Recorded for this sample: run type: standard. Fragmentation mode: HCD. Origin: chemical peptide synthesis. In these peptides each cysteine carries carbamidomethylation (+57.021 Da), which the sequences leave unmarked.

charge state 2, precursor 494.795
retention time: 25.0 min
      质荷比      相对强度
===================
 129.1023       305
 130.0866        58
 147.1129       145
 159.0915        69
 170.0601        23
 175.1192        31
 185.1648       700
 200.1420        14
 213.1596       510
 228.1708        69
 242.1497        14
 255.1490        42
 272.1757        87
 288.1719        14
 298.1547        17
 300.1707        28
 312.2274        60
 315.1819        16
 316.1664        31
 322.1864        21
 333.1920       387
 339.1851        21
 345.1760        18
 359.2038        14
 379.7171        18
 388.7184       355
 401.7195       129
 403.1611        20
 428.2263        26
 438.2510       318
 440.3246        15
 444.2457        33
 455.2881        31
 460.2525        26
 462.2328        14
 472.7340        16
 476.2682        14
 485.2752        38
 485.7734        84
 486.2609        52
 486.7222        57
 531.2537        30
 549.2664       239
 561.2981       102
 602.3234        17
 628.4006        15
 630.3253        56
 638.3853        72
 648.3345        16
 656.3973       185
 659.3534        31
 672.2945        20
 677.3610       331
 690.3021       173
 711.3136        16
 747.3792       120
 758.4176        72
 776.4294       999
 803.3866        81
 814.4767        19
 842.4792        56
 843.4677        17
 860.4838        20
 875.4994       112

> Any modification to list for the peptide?
No modifications to list.

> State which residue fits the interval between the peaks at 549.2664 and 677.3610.
With a residue mass of 128.0950, lysine (K) matches the gap of 128.0946.

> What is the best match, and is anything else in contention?
LVVKSEWK
Match confidence: 0.99

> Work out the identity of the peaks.
- y_1-H2O, 129.10
- y_1-NH3, 130.09
- y_1, 147.11
- immonium W, 159.09
- a_2, 185.16
- b_2, 213.16
- int. VK, 228.17
- b_3, 312.23
- y_2-H2O, 315.18
- y_2-NH3, 316.17
- y_2, 333.19
- y_5(2+), 339.19
- int. KSE, 345.18
- y_6-H2O(2+), 379.72
- y_6(2+), 388.72
- int. SEW, 403.16
- y_7(2+), 438.25
- b_4, 440.32
- int. VKSE, 444.25
- y_3, 462.23
- y_4-H2O, 531.25
- y_4, 549.27
- a_6, 628.40
- b_6-H2O, 638.39
- b_6, 656.40
- y_5-H2O, 659.35
- y_5, 677.36
- y_6-H2O, 758.42
- y_6, 776.43
- a_7, 814.48
- b_7, 842.48
- y_7, 875.50

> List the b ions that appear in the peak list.
b2, b3, b4, b6 and b7.

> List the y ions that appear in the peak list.
y1, y2, y3, y4, y5, y6 and y7.

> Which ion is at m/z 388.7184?
The peak at m/z 388.7184 comes from y_6(2+), that is, the last 6 residues (VKSEWK), charge 2+.